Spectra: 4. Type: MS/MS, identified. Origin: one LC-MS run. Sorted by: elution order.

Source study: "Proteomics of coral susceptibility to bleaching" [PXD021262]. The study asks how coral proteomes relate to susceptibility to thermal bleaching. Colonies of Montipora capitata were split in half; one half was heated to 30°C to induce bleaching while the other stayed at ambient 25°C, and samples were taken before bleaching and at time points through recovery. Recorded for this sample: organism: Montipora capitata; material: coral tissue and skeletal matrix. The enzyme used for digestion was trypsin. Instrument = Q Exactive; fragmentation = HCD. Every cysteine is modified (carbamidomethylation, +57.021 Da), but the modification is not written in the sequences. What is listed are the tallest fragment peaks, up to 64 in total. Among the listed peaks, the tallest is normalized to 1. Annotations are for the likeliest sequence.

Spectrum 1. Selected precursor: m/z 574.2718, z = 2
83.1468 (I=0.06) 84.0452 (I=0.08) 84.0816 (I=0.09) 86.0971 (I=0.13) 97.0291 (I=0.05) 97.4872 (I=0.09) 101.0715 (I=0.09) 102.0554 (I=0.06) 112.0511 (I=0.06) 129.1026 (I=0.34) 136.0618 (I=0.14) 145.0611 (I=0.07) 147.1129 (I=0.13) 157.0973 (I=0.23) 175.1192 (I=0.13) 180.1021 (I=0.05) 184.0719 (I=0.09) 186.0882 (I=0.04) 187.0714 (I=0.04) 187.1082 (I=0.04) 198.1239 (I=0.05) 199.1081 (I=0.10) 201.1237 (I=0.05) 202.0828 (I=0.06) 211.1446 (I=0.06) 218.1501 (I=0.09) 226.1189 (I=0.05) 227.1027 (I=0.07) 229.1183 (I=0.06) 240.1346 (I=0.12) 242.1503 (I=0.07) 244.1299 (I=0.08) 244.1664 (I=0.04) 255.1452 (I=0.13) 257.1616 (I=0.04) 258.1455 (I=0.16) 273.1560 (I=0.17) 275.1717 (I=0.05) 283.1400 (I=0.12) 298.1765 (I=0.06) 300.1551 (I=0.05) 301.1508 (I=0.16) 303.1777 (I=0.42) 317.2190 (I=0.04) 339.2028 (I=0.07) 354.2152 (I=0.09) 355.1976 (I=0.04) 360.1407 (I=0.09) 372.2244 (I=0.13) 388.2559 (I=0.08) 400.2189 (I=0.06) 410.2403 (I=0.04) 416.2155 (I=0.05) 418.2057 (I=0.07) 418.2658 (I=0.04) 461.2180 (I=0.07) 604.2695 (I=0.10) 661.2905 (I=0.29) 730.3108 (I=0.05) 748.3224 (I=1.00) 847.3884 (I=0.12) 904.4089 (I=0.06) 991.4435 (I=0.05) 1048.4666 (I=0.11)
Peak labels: y1 (175.12); y3 (303.18); y4 (418.21); y6 (604.27); y7 (661.29); y8 (748.32); y9 (847.39); y10 (904.41); y11 (991.44); y12 (1048.47); b2 (157.10); b3 (244.13); b4 (301.15); b5 (400.22); y8-H2O (730.31); b3-H2O (226.12); b4-H2O (283.14); a2 (129.10); a4 (273.16); a5 (372.22); internal GS (145.06); internal GSG-H2O (184.07); internal GE (187.07); internal VS (187.11); internal GSG (202.08); imm E-H2O (84.05); imm E (102.06)
Candidates:
* VGSGVSGGEDGAR [99%]
PTMs: none
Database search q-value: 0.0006

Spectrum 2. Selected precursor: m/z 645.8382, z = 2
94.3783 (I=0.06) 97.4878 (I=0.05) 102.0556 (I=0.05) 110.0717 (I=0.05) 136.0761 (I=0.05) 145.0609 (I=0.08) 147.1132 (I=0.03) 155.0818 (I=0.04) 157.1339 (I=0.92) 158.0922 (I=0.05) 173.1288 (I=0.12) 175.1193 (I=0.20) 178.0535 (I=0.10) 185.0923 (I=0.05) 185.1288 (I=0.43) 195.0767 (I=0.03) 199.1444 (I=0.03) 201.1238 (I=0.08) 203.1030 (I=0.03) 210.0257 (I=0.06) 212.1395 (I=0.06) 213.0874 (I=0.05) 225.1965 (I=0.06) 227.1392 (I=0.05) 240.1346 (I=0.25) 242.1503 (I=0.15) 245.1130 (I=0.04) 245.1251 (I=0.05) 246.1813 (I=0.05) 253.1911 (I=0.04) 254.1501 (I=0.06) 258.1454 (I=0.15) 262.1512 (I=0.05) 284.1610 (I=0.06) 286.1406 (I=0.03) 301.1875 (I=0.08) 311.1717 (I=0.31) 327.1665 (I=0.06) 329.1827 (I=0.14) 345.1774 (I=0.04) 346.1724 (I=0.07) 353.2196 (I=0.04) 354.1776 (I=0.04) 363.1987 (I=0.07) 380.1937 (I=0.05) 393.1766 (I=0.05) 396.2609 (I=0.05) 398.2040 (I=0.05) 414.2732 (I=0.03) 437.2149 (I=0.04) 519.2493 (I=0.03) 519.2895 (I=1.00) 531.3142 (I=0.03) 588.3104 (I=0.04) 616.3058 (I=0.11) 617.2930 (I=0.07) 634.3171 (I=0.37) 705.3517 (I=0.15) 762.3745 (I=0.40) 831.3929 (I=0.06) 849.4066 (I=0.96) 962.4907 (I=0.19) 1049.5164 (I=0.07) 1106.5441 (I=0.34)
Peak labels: y1 (175.12); y2 (262.15); y3 (363.20); y5 (519.29); y6 (634.32); y7 (705.35); y8 (762.37); y9 (849.41); y10 (962.49); y11 (1049.52); y12 (1106.54); b2 (185.13); b3 (242.15); b4 (329.18); y1-NH3 (158.09); y2-NH3 (245.13); y3-NH3 (346.17); y6-H2O (616.31); y6-NH3 (617.29); y9-H2O (831.39); b4-H2O (311.17); a2 (157.13); a4 (301.19); internal GS (145.06); internal SI-CO (173.13); internal SI (201.12); internal IGS-H2O (240.13); internal IGS (258.15); internal GSIS (345.18)
Candidates:
* AIGSISGAN(deam)GVTSR [99%]
PTMs: deamidation on N9
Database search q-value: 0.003

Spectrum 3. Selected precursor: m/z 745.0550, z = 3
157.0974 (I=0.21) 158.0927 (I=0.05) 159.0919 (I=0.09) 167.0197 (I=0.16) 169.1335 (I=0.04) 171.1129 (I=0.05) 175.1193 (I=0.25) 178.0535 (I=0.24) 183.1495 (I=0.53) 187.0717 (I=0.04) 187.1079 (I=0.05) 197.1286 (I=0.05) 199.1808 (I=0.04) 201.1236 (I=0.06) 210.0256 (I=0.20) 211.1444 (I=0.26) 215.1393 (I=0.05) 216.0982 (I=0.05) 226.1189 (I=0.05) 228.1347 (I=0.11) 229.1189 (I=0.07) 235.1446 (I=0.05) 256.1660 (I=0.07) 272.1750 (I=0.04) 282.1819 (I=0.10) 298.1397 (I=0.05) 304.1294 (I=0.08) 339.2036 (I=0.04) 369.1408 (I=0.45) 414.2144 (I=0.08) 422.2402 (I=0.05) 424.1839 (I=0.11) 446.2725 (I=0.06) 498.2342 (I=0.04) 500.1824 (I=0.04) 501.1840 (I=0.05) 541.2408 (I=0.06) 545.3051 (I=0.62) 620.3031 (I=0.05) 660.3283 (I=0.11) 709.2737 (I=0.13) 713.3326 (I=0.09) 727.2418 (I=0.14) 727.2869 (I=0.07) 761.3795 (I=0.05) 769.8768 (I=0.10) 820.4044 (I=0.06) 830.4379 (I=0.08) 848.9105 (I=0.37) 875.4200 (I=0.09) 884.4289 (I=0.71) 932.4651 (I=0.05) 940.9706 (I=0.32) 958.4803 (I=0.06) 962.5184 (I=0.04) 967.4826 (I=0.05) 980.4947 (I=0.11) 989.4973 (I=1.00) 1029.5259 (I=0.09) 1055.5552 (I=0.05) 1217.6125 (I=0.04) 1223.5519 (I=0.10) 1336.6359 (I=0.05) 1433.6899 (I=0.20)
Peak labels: y1 (175.12); y5 (545.31); y6 (660.33); y8 (830.44); y12 (1217.61); y14^2+ (713.33); y15^2+ (769.88); y16^2+ (820.40); y17^2+ (848.91); y18^2+ (884.43); y19^2+ (940.97); y20^2+ (989.50); b2 (157.10); b3 (256.17); y1-NH3 (158.09); y18-H2O^2+ (875.42); y19-NH3^2+ (932.47); y20-H2O^2+ (980.49); b12-H2O (1055.56); internal VP-CO (169.13); internal IG (171.11); internal PL-CO (183.15); internal VP (197.13); internal LD-CO (201.12); internal PL (211.14); internal TI (215.14); internal LD (229.12); internal PLA (282.18); internal PLAG (339.20)
Candidates:
* GVVPLAGTIGEGTTQGLDGLAER with a sodium ion in place of a proton (+21.982 Da) (unlocalised) [90%]

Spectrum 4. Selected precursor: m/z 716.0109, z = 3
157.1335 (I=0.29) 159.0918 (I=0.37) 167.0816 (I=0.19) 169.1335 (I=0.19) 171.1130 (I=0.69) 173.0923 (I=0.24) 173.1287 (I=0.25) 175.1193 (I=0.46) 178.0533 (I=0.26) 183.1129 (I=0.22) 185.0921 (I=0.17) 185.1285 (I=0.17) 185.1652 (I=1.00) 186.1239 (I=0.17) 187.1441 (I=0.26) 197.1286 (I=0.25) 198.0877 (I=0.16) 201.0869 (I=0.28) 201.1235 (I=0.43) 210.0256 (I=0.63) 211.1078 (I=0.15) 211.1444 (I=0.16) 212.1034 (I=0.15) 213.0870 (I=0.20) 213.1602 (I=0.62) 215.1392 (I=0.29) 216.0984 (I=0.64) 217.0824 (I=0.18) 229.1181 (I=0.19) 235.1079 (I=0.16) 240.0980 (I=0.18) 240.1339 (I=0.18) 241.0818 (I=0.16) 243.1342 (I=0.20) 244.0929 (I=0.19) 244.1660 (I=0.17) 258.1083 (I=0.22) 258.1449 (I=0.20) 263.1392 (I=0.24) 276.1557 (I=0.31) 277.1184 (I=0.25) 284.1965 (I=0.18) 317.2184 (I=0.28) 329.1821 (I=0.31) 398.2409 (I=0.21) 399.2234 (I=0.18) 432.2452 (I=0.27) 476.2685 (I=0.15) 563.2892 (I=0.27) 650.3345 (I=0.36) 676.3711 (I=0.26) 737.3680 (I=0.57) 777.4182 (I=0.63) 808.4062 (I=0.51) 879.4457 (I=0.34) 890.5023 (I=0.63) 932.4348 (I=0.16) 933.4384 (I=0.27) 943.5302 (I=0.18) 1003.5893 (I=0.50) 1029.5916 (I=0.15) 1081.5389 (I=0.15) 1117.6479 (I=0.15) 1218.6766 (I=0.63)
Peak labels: y2 (276.16); y4 (476.27); y6 (650.33); y7 (737.37); y8 (808.41); y9 (879.45); b2 (171.11); b3 (284.20); b4 (399.22); b8 (932.43); y2-H2O (258.14)
Candidates:
* VALDFEQEM(ox)STAASSSSLEK [90%]
PTMs: oxidation on M9
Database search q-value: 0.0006